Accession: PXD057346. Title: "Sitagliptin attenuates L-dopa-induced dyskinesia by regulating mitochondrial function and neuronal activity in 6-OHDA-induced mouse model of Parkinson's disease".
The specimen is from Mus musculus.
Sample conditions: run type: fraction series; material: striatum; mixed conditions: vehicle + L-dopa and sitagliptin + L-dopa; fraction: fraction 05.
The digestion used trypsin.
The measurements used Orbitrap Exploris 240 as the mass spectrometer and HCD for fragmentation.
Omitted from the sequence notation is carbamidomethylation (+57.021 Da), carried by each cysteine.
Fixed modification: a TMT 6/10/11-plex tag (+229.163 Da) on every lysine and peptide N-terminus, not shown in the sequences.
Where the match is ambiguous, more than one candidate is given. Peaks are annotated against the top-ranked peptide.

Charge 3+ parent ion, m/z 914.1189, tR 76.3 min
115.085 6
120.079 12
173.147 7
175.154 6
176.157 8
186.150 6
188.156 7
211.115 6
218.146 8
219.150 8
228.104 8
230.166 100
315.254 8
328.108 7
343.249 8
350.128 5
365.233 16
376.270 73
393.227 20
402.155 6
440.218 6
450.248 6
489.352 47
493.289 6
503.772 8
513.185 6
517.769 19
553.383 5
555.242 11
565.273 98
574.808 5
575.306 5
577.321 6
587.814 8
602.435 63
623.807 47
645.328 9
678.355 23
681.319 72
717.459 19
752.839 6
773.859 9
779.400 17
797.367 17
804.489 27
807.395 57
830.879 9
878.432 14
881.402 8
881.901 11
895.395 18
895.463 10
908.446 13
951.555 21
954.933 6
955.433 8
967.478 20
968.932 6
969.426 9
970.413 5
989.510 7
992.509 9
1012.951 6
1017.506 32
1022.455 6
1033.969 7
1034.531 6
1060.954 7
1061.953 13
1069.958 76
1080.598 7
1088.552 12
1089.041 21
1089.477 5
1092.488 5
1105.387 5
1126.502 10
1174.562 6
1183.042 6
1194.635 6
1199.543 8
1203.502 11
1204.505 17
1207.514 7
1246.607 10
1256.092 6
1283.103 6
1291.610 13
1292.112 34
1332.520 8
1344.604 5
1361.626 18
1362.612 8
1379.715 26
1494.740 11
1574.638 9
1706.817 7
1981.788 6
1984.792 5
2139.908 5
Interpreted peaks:
- y1, 376.270
- y2, 489.352
- y3, 602.435
- y4, 717.459
- y5, 804.489
- y6, 951.555
- y7, 1080.598
- y8, 1194.635
- y10, 1379.715
- y11, 1494.740
- y13, 1706.817
- y15^2, 967.478
- y19^2, 1174.562
- b1, 393.227
- b2, 450.248
- b3, 565.273
- b4, 678.355
- b5, 807.395
- b6, 878.432
- b7, 1034.531
- b7^2, 517.769
- b9, 1246.607
- b9^2, 623.807
- b10, 1361.626
- b10^2, 681.319
- b12^2, 773.859
- b13^2, 830.879
- b14^2, 895.395
- b15^2, 968.932
- b17^2, 1069.958
- b18^2, 1126.502
- b19^2, 1183.042
- b7-NH3, 1017.506
- b10-NH3, 1344.604
- b17-H2O^2, 1060.954
- a1, 365.233
- a5, 779.400
- precursor-NH3^3, 908.446
- PDD internal, 328.108
- FSD internal, 350.128
- ARPD internal, 440.218
- PDDGQ internal, 513.185
- Imm-F, 120.079
- intact tag, 230.166
- b15^2 M+1, 969.426
Likeliest peptide: YGDLEARPDDGQNEFSDIIK (0.99)
Modified residues: only the fixed ones
Mass error: -14.9 ppm
Matched intensity: 70%
Bond coverage: 17 of 19
Order not fixed by the main ion series: P8-D9, G11-Q12